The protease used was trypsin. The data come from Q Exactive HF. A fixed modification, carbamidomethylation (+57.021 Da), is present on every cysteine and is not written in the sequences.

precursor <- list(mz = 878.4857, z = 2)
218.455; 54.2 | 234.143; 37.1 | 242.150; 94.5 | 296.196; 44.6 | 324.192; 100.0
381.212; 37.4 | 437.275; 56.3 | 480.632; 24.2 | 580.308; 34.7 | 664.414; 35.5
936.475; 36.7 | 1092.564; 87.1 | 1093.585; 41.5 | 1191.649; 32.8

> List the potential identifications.
(pyro)-QVILQVGVINEAQFSK
Chance of being right: 0.99

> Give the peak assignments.
324.192 (b3+) | 242.150 (internal LQ) | 1092.564 (y10+) | 437.275 (b4+) | 296.196 (a3+) | 381.212 (y3+) | 234.143 (y2+) | 936.475 (y8+) | 580.308 (y5+) | 1191.649 (y11+)

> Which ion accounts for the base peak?
The ion at m/z 324.192 is b3+, corresponding to the first 3 residues (QVI), charge 1+.

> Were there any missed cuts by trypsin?
None.

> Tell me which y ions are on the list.
y2, y3, y5, y8, y10 and y11.